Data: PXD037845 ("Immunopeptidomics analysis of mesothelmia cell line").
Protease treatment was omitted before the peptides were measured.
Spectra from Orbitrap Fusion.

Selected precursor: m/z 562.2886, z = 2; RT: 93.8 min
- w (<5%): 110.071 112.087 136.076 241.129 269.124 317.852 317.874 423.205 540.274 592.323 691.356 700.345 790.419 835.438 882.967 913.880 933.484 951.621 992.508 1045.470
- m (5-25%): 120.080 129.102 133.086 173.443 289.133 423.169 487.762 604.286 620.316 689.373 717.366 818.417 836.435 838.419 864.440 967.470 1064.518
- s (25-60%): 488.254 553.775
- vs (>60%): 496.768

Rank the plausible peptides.
REFGNLTRM
Confidence: 0.99
Close rivals: none close

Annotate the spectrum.
precursor-NH3(2+) at 553.775 | b5 at 604.286 | y8 at 967.470 | y7 at 838.419 | a6 at 689.373 | b6 at 717.366 | b8(2+) at 487.762 | imm F at 120.080 | b7 at 818.417 | y2-NH3 at 289.133 | imm R-NH3 at 112.087 | b6-NH3 at 700.345 | a7 at 790.419 | y6 at 691.356 | b2-NH3 at 269.124

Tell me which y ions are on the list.
y6, y7 and y8.

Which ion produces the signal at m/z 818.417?
The peak at m/z 818.417 is assigned to b7, which represents the first 7 residues (REFGNLT), charge 1+.

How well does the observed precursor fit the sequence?
The computed m/z is 562.2875; the error is therefore +2.0 ppm.